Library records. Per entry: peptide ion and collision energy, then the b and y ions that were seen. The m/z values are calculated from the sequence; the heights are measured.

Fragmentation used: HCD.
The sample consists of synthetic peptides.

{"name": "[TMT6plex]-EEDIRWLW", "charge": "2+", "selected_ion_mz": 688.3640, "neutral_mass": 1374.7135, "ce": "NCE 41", "msms": [[205.097,90,"y1"],[318.181,60,"y2"],[359.213,130,"b1"],[436.737,200,"b5²⁺"],[488.255,140,"b2"],[603.282,999,"b3"],[660.362,70,"y4"],[716.366,120,"b4"],[773.446,689,"y5"],[1017.515,50,"y7"]]}

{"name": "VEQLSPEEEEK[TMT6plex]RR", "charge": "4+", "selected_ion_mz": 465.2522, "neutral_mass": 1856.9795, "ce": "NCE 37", "msms": [[175.119,587,"y1"],[229.118,288,"b2"],[273.178,31,"y4³⁺"],[316.193,31,"y5³⁺"],[344.743,144,"y3²⁺"],[357.177,82,"b3"],[359.207,103,"y6³⁺"],[402.221,51,"y7³⁺"],[409.264,93,"y4²⁺"],[434.572,999,"y8³⁺"],[463.583,546,"y9³⁺"],[473.785,165,"y5²⁺"],[501.277,62,"y10³⁺"],[602.828,206,"y7²⁺"],[651.354,896,"y8²⁺"],[694.870,937,"y9²⁺"],[751.412,350,"y10²⁺"]]}

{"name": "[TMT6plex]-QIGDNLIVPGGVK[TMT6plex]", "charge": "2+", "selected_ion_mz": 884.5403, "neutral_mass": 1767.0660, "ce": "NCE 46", "msms": [[358.229,999,"b1"],[376.276,350,"y1"],[471.313,210,"b2"],[475.344,50,"y2"],[528.334,110,"b3"],[532.366,90,"y3"],[589.387,130,"y4"],[643.361,619,"b4"],[686.440,539,"y5"],[757.404,809,"b5"],[785.508,50,"y6"],[870.488,290,"b6"],[983.572,70,"b7"]]}

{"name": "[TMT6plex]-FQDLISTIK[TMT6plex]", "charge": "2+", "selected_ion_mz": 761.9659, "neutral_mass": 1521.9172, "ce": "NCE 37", "msms": [[376.276,539,"y1"],[377.239,290,"b1"],[489.360,160,"y2"],[505.297,170,"b2"],[590.407,160,"y3"],[620.324,999,"b3"],[677.440,509,"y4"],[733.408,470,"b4"],[790.524,220,"y5"],[846.492,360,"b5"],[903.608,320,"y6"],[933.524,150,"b6"],[1018.635,120,"y7"],[1034.572,110,"b7"],[1146.693,150,"y8"],[1147.656,100,"b8"]]}

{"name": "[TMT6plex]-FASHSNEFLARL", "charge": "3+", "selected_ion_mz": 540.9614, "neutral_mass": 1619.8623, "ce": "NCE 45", "msms": [[132.102,10,"y1"],[288.203,50,"y2"],[336.687,130,"b4²⁺"],[359.240,220,"y3"],[377.239,410,"b1"],[380.203,110,"b5²⁺"],[437.224,70,"b6²⁺"],[448.276,689,"b2"],[472.324,140,"y4"],[501.746,80,"b7²⁺"],[535.308,999,"b3"],[619.393,130,"y5"],[672.367,30,"b4"],[748.435,60,"y6"],[759.399,20,"b5"],[862.478,60,"y7"],[873.442,10,"b6"],[949.510,80,"y8"]]}